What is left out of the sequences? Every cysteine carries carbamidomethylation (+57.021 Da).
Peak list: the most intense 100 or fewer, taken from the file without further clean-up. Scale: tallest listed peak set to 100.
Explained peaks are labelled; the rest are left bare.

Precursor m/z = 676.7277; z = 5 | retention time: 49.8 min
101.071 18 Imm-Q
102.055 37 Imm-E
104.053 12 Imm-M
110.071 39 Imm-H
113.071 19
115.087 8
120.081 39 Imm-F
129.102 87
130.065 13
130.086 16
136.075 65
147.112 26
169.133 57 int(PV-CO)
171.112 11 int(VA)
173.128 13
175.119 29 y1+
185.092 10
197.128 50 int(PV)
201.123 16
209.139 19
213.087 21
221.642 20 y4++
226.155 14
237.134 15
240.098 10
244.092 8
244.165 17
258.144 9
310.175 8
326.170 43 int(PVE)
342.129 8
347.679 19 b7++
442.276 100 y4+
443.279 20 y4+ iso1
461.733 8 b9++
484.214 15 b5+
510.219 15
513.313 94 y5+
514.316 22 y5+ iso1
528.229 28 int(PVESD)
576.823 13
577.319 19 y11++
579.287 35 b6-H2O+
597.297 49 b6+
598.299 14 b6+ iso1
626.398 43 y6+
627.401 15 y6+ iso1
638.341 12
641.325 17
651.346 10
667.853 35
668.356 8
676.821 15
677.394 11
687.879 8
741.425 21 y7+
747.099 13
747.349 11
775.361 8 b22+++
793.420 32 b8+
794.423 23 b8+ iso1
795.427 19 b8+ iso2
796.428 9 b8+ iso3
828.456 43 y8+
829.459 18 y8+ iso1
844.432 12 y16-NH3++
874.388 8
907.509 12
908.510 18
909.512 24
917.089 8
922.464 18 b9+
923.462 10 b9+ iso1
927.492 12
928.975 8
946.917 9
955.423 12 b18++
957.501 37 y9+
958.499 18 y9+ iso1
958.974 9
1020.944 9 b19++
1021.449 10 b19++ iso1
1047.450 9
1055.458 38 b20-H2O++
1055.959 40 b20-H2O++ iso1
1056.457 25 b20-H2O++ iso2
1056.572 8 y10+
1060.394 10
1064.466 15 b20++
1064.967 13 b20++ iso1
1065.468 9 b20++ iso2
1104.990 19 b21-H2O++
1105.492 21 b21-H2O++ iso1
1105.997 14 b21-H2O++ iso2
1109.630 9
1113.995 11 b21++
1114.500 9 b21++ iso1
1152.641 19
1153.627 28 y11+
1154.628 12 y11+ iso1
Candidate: SGTHTLPVEQGDMQGHFSMSVPVESDIAPVAR
Conf.: 99%
Modified residues: none
Molecular formula: C144H227N41O49S2
Explained intensity: 66%
Bond coverage: 17 of 31
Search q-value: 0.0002
Neutral mass: 3378.602 Da
Order not fixed by the main ion series: S1-T5, Q10-S18, P29-A31

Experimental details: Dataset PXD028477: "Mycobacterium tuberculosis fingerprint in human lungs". Organisms in this study: Homo sapiens and Mycobacterium tuberculosis H37Rv. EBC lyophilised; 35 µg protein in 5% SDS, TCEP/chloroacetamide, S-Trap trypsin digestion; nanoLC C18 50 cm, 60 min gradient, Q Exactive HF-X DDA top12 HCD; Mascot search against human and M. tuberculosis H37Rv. Proteins were digested with trypsin. For these measurements the instrument was Q Exactive HF-X.